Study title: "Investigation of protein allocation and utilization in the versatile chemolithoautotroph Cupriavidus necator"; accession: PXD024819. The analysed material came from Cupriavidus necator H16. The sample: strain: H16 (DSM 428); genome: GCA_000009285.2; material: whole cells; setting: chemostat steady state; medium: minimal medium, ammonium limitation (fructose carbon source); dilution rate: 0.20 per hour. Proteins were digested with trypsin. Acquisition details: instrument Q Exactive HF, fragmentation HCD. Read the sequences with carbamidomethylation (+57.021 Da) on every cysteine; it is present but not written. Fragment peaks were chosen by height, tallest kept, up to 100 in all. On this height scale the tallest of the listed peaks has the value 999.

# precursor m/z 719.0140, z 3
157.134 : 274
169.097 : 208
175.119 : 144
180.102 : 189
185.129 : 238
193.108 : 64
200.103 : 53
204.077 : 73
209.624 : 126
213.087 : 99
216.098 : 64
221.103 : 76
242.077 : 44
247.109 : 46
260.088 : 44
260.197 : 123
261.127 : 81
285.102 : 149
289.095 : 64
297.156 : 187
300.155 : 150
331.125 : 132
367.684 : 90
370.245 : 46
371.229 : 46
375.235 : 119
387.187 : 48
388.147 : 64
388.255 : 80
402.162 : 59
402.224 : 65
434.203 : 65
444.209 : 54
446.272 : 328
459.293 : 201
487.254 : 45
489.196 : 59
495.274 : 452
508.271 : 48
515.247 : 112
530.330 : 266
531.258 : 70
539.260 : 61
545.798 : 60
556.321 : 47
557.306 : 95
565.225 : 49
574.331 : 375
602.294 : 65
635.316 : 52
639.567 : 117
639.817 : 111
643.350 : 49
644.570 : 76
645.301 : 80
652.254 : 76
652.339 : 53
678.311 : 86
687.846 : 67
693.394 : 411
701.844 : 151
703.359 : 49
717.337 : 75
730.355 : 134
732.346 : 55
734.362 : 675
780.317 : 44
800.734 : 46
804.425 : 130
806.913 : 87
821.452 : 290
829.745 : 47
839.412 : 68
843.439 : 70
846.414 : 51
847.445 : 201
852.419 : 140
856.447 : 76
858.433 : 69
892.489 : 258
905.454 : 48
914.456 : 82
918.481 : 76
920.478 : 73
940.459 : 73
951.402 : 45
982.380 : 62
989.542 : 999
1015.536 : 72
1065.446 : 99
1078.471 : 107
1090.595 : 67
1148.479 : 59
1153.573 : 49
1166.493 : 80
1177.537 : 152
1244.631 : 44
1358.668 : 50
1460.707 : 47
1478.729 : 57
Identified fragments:
y2+ 260.197
y3+ 388.255
y4+ 459.293
y5+ 530.330
y6+ 693.394
y7+ 821.452
y8+ 892.489
y9+ 989.542
y9++ 495.274
y10+ 1090.595
y10++ 545.798
b2+ 185.129
b3+ 300.155
b4+ 387.187
b5+ 444.209
b6+ 515.247
b7+ 678.311
b10+ 951.402
b11+ 1065.446
b12+ 1166.493
y3-H2O+ 370.245
y3-NH3+ 371.229
y7-NH3+ 804.425
y12-NH3+ 1244.631
y13-H2O+ 1358.668
y14-NH3+ 1460.707
b12-H2O+ 1148.479
a2+ 157.134
a6+ 487.254
int. PA 169.097
int. AQ 200.103
int. NT 216.098
int. DSG-H2O 242.077
int. DSG 260.088
int. PAQ 297.156
int. ADSG 331.125
int. TDGN 388.147
int. AQYA 434.203
int. PAQYA 531.258
int. PAQYAA 602.294
Sequence: LADSGAYTDGNTPAQYAAQIK (99%)
PTMs: none
Calculated mass: 2154.0229 Da
Error: -1.3 ppm
Share of listed intensity explained: 49%
Cleavages seen: 16 of 20
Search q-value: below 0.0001
Looks chimeric with: HM(ox)VLAAAETHPDIPIVLHQDHGSSPAICQASIR, 5+, precursor 718.36. Ions: y1+ 175.119, b2+ 285.102, y3+ 375.235, y4+ 446.272, y5+ 574.331, y6+ 734.362, b8+ 839.412, y7+ 847.445, y8+ 918.481, b9+ 940.459, y9+ 1015.536